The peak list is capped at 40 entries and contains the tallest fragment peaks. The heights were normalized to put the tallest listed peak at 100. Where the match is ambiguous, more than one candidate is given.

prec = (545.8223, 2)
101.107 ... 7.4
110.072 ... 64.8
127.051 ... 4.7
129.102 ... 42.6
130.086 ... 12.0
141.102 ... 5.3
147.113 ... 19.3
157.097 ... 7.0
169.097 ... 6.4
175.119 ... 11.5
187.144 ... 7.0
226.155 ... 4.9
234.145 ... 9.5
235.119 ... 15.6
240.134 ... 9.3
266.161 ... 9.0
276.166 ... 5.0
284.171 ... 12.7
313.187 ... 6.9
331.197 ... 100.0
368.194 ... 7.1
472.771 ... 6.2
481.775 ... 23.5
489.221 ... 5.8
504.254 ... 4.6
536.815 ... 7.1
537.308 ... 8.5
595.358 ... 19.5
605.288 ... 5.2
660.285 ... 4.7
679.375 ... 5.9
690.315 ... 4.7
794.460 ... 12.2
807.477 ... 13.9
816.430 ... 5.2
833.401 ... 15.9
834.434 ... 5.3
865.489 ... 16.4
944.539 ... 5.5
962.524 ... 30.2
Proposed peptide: KPAAQPTLHK
Reliability: 99%
Modifications: none
Monoisotopic mass: 1089.6295 Da
Error: +0.5 ppm
Share of listed intensity explained: 55%
Bond coverage: 6 of 9
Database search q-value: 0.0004
Ion assignments:
- y1, 147.113
- y2, 284.171
- y5, 595.358
- y7, 794.460
- y8, 865.489
- y9^2, 481.775
- b2, 226.155
- b8, 807.477
- b9, 944.539
- b9^2, 472.771
- y1-H2O, 129.102
- y1-NH3, 130.086
- y2-H2O, 266.161
- b5-NH3^2, 240.134
- a1, 101.107
- precursor-H2O^2, 536.815
- precursor-NH3^2, 537.308
- internal PA-CO, 141.102
- internal PA, 169.097
- internal PAAQ, 368.194
- Imm-H, 110.072

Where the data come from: Digestion enzyme: trypsin. Tandem mass spectra were obtained on Q Exactive by means of HCD fragmentation.